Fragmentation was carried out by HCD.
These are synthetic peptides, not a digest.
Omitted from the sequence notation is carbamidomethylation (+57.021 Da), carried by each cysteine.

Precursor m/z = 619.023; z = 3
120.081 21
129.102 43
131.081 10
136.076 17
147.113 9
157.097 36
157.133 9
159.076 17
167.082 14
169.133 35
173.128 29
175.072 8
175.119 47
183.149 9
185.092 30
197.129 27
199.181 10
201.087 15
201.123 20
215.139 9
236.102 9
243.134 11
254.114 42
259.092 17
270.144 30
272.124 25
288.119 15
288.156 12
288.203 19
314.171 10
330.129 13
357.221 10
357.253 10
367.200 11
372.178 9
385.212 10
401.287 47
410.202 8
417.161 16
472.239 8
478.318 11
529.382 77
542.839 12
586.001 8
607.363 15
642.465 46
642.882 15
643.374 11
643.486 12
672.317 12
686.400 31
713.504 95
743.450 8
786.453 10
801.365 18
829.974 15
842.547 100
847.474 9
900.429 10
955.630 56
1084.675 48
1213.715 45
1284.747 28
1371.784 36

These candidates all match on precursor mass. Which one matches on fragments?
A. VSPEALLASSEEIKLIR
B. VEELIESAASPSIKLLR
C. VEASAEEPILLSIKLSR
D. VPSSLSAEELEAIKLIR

Answer: D, VPSSLSAEELEAIKLIR. Counting the matched b and y ions gives 6 for A, 5 for B, 1 for C and 22 for D.

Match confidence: 0.99
Annotated peaks:
  175.12 y1 +R
  288.20 y2 +I
  401.29 y3 +L
  529.38 y4 +K
  642.47 y5 +I
  713.50 y6 +A
  357.25 y6++
  842.55 y7 +E
  955.63 y8 +L
  478.32 y8++
  1084.68 y9 +E
  542.84 y9++
  1213.72 y10 +E
  607.36 y10++
  1284.75 y11 +A
  642.88 y11++
  1371.78 y12 +S
  686.40 y12++
  786.45 y14++ +SL
  829.97 y15++ +S
  586.00 y16+++ +P
  197.13 b2 +VP
  900.43 b9
  169.13 a2
  131.08 internal SA-CO
  157.10 internal PS-CO
  159.08 internal SA
  167.08 internal PS-H2O
  173.13 internal SL-CO
  175.07 internal SS
  185.09 internal PS
  201.09 internal AE
  201.12 internal SL
  215.14 internal EL-CO
  243.13 internal EL
  254.11 internal PSS-H2O
  259.09 internal EE
  270.14 internal SSL-H2O
  272.12 internal PSS
  288.12 internal SAE
  288.16 internal SSL
  314.17 internal LEA
  330.13 internal AEE
  372.18 internal EEL
  417.16 internal SAEE
  472.24 internal PSSLS